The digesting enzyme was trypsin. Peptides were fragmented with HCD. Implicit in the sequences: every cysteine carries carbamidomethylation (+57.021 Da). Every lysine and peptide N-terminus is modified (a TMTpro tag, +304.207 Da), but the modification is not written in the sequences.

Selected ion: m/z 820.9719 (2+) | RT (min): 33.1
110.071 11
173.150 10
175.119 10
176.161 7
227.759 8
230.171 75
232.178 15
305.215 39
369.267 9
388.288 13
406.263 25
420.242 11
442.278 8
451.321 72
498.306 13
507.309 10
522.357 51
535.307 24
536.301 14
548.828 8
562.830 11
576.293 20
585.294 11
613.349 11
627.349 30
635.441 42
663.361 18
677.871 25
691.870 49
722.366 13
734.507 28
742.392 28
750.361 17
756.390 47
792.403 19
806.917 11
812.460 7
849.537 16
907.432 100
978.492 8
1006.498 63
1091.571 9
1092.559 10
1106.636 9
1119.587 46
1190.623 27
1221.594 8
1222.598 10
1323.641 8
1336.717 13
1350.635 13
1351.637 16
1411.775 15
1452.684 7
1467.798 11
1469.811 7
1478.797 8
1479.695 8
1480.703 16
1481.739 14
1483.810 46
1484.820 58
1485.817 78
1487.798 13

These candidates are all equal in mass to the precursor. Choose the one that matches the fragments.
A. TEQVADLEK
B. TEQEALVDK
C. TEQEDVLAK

Choose C, TEQEDVLAK.

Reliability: high, 99%
Ions assigned:
- 907.432: b5
- 451.321: y1
- 1006.498: b6
- 522.357: y2
- 1119.587: b7
- 635.441: y3
- 305.215: intact tag
- 734.507: y4
- 1190.623: b8
- 406.263: b1
- 535.307: b2
- 792.403: b4
- 663.361: b3
- 849.537: y5
- 507.309: a2
- 1106.636: y7
- 812.460: prec-NH3++